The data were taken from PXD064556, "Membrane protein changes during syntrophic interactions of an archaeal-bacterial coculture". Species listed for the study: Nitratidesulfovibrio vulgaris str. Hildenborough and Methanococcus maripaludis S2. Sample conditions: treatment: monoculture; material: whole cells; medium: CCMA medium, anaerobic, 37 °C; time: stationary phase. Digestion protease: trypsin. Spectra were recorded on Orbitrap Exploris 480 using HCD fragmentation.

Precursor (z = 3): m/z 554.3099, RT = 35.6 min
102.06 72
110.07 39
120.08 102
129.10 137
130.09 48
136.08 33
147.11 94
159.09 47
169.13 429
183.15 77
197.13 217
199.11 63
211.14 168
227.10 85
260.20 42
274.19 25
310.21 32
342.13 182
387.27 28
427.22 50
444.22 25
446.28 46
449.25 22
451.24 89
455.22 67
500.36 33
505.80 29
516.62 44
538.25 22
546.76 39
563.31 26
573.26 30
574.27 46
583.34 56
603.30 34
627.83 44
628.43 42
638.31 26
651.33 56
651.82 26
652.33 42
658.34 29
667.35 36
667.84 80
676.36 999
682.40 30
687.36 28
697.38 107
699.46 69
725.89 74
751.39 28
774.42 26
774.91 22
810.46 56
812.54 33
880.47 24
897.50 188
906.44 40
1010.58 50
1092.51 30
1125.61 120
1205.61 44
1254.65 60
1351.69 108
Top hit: IPVPEDISLNHWLK
Match confidence: confident
Other contenders: n/a
Elemental formula: C78H121N19O21; Monoisotopic mass: 1659.8984 Da; Share of listed intensity explained: 82%; Cleavages seen: 13 of 13; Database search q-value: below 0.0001; Source protein: Methanogenesis marker protein 2 (MMP1531, Q6LX22); Taxon: Methanococcus maripaludis; Measured neutral mass: 1659.908 Da
Explained peaks: y11++ 676.36 | internal PV-CO 169.13 | internal PV 197.13 | y7 897.50 | internal PED 342.13 | b2 211.14 | y1-H2O 129.10 | y9 1125.61 | y11 1351.69 | y5 697.38 | y1 147.11 | y11+++ 451.24 | internal PE 227.10 | y11-NH3++ 667.84 | a2 183.15 | y12++ 725.89 | imm(E) 102.06 | internal PEDI 455.22 | internal PE-CO 199.11 | y10 1254.65 | y4 583.34 | b6 651.33 | y6 810.46 | y8 1010.58 | y1-NH3 130.09 | imm(W) 159.09 | y3 446.28 | y10++ 627.83 | y13+++ 516.62 | y2 260.20 | imm(H) 110.07 | y11-H2O++ 667.35 | b3 310.21 | y8++ 505.80 | y13++ 774.42 | y9++ 563.31 | y7-NH3 880.47 | internal PVPED 538.25 | y7++ 449.25